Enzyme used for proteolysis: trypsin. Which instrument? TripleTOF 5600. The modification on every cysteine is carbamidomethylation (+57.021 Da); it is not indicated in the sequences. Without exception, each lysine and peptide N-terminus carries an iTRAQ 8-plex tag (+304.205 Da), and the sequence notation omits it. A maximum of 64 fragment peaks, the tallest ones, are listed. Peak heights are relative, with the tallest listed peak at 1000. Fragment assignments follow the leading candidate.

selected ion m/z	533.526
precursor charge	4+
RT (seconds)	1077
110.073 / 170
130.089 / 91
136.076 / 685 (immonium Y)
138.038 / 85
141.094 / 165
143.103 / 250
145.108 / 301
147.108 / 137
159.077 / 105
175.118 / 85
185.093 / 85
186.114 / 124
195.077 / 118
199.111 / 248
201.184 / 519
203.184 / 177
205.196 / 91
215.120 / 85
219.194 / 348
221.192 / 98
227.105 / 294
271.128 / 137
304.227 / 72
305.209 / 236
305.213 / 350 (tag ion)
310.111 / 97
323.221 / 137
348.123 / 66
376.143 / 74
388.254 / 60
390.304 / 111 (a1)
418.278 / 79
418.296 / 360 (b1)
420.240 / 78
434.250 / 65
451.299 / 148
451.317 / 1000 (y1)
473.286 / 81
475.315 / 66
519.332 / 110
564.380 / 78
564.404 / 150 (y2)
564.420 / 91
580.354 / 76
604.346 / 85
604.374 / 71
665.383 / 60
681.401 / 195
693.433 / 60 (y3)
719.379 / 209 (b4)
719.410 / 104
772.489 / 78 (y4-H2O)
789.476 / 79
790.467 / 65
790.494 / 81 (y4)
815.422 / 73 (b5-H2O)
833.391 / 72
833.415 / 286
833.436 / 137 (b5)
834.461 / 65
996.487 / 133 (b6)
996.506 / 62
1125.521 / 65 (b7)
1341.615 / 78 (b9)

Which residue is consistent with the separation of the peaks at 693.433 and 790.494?
That is a gap of 97.061, so it matches proline (P) (residue mass 97.053).

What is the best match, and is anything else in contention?
LDADNYETDPELK
Confidence in the match: near certain, 99%
Lower-ranked matches: none found

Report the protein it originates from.
Acireductone dioxygenase (Ahy_B09g100162, A0A444XVW9), residues 466 to 478 (shared; other genes: 2).

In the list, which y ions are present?
y1, y2, y3 and y4.

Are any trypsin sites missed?
No missed sites.